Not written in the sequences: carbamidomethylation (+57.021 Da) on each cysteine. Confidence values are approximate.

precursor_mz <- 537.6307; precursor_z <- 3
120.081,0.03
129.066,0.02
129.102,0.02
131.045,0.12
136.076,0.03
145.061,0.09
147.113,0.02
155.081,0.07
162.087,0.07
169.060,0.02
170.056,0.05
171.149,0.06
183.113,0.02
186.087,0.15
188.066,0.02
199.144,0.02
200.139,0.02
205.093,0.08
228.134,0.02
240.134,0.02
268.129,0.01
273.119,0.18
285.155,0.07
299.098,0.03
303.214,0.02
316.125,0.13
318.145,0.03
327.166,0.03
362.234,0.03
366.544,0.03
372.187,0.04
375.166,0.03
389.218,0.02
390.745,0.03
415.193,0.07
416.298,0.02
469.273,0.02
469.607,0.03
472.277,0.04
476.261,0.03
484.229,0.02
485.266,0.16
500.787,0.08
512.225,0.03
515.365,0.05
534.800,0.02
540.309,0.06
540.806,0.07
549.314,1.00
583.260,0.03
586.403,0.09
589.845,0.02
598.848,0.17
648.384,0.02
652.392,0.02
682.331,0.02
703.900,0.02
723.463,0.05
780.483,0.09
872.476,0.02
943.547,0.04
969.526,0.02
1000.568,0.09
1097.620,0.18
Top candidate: (+43.01)-SGQVVPGYGHAVLRK
Reliability: 0.90
Modified residues: carbamylation on the N-terminus; Calculated monoisotopic mass: 1609.8689 Da; Mass error: +0.9 ppm; Intensity explained: 74%; Backbone bonds with an ion: 14 of 14; Species: Trichoplusia ni; Order not fixed by the main ion series: none
Fragment assignments: 129.102 is y1-H2O+, 131.045 is b1+, 136.076 is immonium Y, 147.113 is y1+, 155.081 is int. PG, 170.056 is b2-H2O+, 171.149 is int. VV-CO, 186.087 is int. GQ, 188.066 is b2+, 199.144 is int. VV, 200.139 is y3-NH3++, 228.134 is int. QV, 285.155 is int. GQV, 299.098 is b3-NH3+, 303.214 is y2+, 316.125 is b3+, 318.145 is int. PGY, 362.234 is y6++, 375.166 is int. PGYG, 390.745 is y7++, 415.193 is b4+, 416.298 is y3+, 472.277 is y8++, 500.787 is y9++, 512.225 is int. PGYGH, 515.365 is y4+, 540.806 is y10-NH3++, 549.314 is y10++, 583.260 is int. PGYGHA, 586.403 is y5+, 598.848 is y11++, 648.384 is y12++, 703.900 is y13-NH3++, 723.463 is y6+, 780.483 is y7+, 943.547 is y8+, 1000.568 is y9+, 1097.620 is y10+

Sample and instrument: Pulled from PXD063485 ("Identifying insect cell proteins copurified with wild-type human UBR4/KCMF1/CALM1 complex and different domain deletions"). Derived from Trichoplusia ni. Conditions of this sample: strain: High Five cells; material: purified recombinant human UBR4/KCMF1/CALM1 complex with copurified insect proteins; extract: HisTrap affinity and size-exclusion purification. Proteolysis was carried out with trypsin. MS instrument: Orbitrap Exploris 480 | fragmentation: HCD.